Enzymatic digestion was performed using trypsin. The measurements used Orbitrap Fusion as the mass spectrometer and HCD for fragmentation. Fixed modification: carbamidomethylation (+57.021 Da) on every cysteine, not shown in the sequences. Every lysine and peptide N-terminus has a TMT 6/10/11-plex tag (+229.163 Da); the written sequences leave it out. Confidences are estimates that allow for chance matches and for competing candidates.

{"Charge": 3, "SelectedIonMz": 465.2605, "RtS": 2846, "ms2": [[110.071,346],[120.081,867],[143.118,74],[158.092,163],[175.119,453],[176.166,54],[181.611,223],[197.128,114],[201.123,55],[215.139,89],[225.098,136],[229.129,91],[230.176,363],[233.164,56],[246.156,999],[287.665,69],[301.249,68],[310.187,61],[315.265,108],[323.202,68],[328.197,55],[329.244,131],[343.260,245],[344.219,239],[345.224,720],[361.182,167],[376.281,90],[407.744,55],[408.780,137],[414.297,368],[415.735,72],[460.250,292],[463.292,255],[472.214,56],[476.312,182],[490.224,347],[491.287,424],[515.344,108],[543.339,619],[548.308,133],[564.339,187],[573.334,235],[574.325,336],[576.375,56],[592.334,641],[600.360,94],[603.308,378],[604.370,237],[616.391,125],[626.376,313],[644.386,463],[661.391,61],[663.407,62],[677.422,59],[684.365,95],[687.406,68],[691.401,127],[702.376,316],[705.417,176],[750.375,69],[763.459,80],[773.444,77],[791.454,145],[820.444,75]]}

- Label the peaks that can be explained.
  175.119 [y1] | 246.156 [y2] | 361.182 [y3] | 490.224 [y4] | 603.308 [y5] | 750.375 [y6] | 543.339 [b3] | 644.386 [b4] | 791.454 [b5] | 158.092 [y1-NH3] | 229.129 [y2-NH3] | 472.214 [y4-H2O] | 626.376 [b4-H2O] | 773.444 [b5-H2O] | 515.344 [a3] | 763.459 [a5] | 120.081 [imm(F)]

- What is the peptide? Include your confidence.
  IAETFLEDAR [99%]